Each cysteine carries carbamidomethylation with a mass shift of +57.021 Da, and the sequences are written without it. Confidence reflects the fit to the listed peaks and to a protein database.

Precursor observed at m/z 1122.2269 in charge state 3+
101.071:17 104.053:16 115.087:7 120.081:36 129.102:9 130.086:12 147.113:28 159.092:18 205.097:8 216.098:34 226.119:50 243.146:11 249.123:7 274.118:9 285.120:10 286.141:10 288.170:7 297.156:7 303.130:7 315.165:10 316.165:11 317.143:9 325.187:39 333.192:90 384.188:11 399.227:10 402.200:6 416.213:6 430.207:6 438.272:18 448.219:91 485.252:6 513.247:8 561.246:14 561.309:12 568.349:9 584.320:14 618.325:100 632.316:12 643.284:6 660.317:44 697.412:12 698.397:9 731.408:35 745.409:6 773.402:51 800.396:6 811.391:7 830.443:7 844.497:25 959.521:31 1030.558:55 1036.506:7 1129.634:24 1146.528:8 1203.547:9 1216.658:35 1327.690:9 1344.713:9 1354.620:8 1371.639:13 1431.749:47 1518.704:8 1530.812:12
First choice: FGMPQVLGSDNGPAFTSQVSQSVADLLGIDWK
Confidence in the match: 0.99
Could also be: none close
PTMs: none
Molecular formula: C150H230N38O48S
Identified fragments: [(101.071, "imm. Q"), (104.053, "imm. M"), (120.081, "imm. F"), (129.102, "y1-H2O"), (130.086, "y1-NH3"), (147.113, "y1"), (159.092, "imm. W"), (205.097, "b2"), (216.098, "y3-NH3²⁺"), (226.119, "int. PQ"), (249.123, "int. FT"), (285.120, "int. SQS-H2O"), (286.141, "int. VAD"), (297.156, "int. SQV-H2O"), (303.130, "int. SQS"), (315.165, "int. SQV"), (316.165, "y2-NH3"), (317.143, "int. TSQ"), (325.187, "int. PQV"), (333.192, "y2"), (399.227, "int. VADL"), (402.200, "int. SQVS"), (416.213, "int. TSQV"), (430.207, "y3-H2O"), (438.272, "int. PQVL"), (448.219, "y3"), (561.246, "b5"), (561.309, "y4"), (618.325, "y5"), (660.317, "b6"), (731.408, "y6"), (745.409, "a7"), (773.402, "b7"), (844.497, "y7"), (959.521, "y8"), (1030.558, "y9"), (1129.634, "y10"), (1146.528, "b11"), (1203.547, "b12"), (1216.658, "y11"), (1327.690, "y12-NH3"), (1344.713, "y12"), (1354.620, "b14-NH3"), (1371.639, "b14"), (1431.749, "y13"), (1518.704, "b15"), (1530.812, "y14")]

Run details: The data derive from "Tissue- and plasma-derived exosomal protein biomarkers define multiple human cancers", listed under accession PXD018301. The study covers Homo sapiens and Mus musculus. Sample conditions: strain: AsPC-1 (pancreatic cancer cell line); material: exosomes from cell culture supernatant; extract: sequential ultracentrifugation, tryptic digest. Digestion of the proteins employed trypsin. Fragmentation used: HCD.